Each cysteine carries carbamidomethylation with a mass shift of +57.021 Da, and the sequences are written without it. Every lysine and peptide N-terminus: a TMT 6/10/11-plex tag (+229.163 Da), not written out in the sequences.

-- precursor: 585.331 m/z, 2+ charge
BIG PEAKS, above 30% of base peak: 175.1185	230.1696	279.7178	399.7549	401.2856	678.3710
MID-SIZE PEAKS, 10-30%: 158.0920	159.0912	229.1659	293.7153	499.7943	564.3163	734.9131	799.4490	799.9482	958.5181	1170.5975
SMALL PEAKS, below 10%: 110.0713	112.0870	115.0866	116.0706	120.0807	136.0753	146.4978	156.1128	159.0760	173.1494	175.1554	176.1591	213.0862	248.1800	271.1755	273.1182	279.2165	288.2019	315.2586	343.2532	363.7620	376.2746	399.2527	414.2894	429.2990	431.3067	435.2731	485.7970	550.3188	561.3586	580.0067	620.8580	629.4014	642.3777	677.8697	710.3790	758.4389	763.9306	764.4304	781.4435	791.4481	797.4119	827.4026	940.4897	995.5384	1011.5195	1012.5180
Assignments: 175.1185 (y1 +R) | 827.4026 (y7) | 343.2532 (b1 +I) | 414.2894 (b2 +A) | 561.3586 (b3 +F) | 781.4435 (b5 +YG) | 995.5384 (b7 +VD) | 158.0920 (y1-NH3) | 273.1182 (y2-NH3) | 315.2586 (a1) | 112.0870 (Imm-R-NH3) | 120.0807 (Imm-F) | 136.0753 (Imm-Y) | 230.1696 (intact tag)
Top hit: IAFYGVDR (prob. 99%)
Calculated mass: 1168.6443 Da | Protein's organism: Oceanidesulfovibrio marinus | Observed mass: 1168.647 Da | Order not fixed by the main ion series: Y4-G5, V6-D7

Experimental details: The sample was obtained from Oceanidesulfovibrio marinus. The sample: run type: fraction series; strain: CS1; material: cells. Enzymatic digestion was performed using trypsin. Acquisition details: instrument Q Exactive Plus, fragmentation HCD.